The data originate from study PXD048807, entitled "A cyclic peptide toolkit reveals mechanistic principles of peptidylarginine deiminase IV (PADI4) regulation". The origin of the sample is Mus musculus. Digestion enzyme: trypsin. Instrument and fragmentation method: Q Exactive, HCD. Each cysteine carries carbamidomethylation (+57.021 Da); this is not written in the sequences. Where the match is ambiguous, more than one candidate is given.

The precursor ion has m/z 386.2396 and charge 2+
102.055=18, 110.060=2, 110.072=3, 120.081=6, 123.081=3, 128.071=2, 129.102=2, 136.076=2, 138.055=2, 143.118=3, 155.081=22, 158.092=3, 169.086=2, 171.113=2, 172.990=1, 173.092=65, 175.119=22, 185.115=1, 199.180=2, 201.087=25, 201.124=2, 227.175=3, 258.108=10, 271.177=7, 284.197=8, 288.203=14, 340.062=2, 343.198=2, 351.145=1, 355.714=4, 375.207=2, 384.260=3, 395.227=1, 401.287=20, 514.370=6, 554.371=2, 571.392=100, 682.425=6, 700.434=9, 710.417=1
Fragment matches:
m/z 571.392: y5
m/z 173.092: a2
m/z 201.087: b2
m/z 175.119: y1
m/z 401.287: y3
m/z 102.055: imm. E
m/z 288.203: y2
m/z 258.108: b3
m/z 700.434: y6
m/z 284.197: internal GLL
m/z 271.177: y2-NH3
m/z 514.370: y4
m/z 682.425: y6-H2O
m/z 143.118: internal GL-CO
m/z 227.175: internal LL
m/z 384.260: y3-NH3
m/z 158.092: y1-NH3
m/z 199.180: internal LL-CO
m/z 554.371: y5-NH3
m/z 171.113: internal GL
Proposed peptides:
#1 AEGLLLR (0.99)
Modifications: none
Chemical formula: C34H62N10O10
Mass error: -0.5 ppm
Bond coverage: 6 of 6
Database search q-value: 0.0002
Residues the ladder does not order: none